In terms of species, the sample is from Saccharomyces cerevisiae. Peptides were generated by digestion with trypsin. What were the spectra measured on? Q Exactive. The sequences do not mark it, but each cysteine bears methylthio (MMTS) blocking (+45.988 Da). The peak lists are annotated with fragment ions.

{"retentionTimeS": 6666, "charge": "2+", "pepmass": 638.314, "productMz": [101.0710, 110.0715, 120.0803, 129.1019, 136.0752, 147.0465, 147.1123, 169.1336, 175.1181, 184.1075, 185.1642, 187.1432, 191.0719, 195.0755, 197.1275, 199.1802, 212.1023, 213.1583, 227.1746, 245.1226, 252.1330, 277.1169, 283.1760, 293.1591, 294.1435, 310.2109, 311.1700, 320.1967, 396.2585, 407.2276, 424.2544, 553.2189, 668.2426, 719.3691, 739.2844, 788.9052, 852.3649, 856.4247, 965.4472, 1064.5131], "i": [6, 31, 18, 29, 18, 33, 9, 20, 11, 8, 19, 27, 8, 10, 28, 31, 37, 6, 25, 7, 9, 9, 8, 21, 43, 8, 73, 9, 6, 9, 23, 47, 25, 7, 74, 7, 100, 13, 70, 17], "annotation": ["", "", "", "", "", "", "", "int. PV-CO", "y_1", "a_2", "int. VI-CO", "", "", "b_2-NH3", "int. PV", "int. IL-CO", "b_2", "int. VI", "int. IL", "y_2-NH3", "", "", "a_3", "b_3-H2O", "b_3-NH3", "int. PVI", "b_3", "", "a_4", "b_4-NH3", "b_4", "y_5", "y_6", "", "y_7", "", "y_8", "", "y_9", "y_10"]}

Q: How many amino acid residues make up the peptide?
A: The peptide has 12 residues.

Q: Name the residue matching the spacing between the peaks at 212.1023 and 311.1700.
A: The residue matching the gap of 99.0677 is valine (V), residue mass 99.0684.

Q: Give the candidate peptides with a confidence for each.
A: NPVILADACASR (0.99)

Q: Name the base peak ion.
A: That's y_8 at m/z 852.3649, in other words the last 8 residues (LADACASR), charge 1+.

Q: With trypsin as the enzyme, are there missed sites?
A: None were missed.

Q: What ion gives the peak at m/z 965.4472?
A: The peak at m/z 965.4472 is the ion y_9, which here means the last 9 residues (ILADACASR), charge 1+.